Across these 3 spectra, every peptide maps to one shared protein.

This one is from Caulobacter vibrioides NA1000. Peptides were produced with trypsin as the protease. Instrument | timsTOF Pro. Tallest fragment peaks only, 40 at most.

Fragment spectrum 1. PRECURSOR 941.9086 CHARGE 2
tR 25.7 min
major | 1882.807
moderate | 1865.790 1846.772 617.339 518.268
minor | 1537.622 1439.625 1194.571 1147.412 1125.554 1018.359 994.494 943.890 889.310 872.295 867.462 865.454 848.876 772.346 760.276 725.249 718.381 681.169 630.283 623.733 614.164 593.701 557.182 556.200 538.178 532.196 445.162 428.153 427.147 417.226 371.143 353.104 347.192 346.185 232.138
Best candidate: ADNGSEDAEEFTVTANGR (99%)
Assignments: {"y2": 232.138, "y3": 346.185, "y4": 417.226, "y5": 518.268, "y6": 617.339, "y7": 718.381, "y8": 865.454, "y9": 994.494, "y11": 1194.571, "y16^2": 848.876, "b5": 445.162, "b8": 760.276, "b9": 889.310, "b10": 1018.359, "b15": 1537.622, "b6-H2O": 556.200, "b6-NH3": 557.182, "b9-NH3": 872.295, "b11-H2O": 1147.412, "precursor": 1882.807}

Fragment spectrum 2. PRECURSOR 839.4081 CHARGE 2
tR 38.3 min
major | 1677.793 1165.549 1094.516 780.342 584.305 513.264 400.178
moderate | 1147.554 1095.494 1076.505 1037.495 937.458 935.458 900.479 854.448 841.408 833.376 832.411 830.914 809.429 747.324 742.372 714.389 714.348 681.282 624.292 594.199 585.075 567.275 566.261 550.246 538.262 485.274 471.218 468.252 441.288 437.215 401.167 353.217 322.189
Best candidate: DVANIAGTGVVDQ(+0.98)DFR (99%)
Assignments: {"y2": 322.189, "y3": 437.215, "y4": 566.261, "y5": 681.282, "y6": 780.342, "y9": 1037.495, "y10": 1094.516, "y11": 1165.549, "b4": 400.178, "b5": 513.264, "b6": 584.305, "b8": 742.372, "y10-H2O": 1076.505, "y11-H2O": 1147.554, "b6-NH3": 567.275, "b7-NH3": 624.292, "a5": 485.274}

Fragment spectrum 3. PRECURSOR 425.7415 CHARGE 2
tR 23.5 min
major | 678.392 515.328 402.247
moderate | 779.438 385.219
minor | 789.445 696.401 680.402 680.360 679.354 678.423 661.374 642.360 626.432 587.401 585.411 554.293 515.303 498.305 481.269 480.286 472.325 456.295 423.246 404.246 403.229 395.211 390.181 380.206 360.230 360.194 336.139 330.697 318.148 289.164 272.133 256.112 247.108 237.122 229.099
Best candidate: ATYLLNR (99%)
Assignments: {"y2": 289.164, "y3": 402.247, "y4": 515.328, "y5": 678.392, "y6": 779.438, "y2-NH3": 272.133, "y3-NH3": 385.219, "y4-NH3": 498.305, "b3-H2O": 318.148}

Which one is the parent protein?
Beta-barrel porin type 2 (CCNA_00162, A0A0H3C3X1).

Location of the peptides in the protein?
ADNGSEDAEEFTVTANGR (114-131), DVANIAGTGVVDQDFR (199-214), ATYLLNR (379-385).

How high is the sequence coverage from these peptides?
Coverage: 41 of 422 residues, 10%.